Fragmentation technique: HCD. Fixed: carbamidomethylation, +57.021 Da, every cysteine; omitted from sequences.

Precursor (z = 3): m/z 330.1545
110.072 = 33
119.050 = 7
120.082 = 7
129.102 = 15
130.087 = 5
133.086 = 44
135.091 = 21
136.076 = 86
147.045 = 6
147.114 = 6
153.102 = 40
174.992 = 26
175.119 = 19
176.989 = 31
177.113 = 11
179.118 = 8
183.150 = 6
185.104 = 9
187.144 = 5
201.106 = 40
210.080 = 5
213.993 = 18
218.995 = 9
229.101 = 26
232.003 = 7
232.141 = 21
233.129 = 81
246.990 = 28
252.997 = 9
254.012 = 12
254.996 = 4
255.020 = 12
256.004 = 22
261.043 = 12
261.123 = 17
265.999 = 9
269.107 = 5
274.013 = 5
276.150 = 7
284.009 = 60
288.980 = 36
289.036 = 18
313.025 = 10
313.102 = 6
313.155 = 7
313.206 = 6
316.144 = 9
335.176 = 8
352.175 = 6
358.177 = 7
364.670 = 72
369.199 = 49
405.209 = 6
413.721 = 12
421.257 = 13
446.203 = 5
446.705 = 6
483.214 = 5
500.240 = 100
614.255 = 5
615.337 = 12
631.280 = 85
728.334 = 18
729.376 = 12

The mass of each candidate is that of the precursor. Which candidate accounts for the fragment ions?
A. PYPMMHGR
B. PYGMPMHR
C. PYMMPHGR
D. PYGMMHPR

Candidate A.

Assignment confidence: 99%
Assigned peaks: 175.119 is y1, 232.141 is y2, 369.199 is y3, 185.104 is y3++, 500.240 is y4, 631.280 is y5, 316.144 is y5++, 728.334 is y6, 364.670 is y6++, 446.203 is y7++, 261.123 is b2, 358.177 is b3, 352.175 is y3-NH3, 483.214 is y4-NH3, 614.255 is y5-NH3, 233.129 is a2, 201.106 is int(PM-CO), 229.101 is int(PM), 269.107 is int(MH), 110.072 is immonium H, 136.076 is immonium Y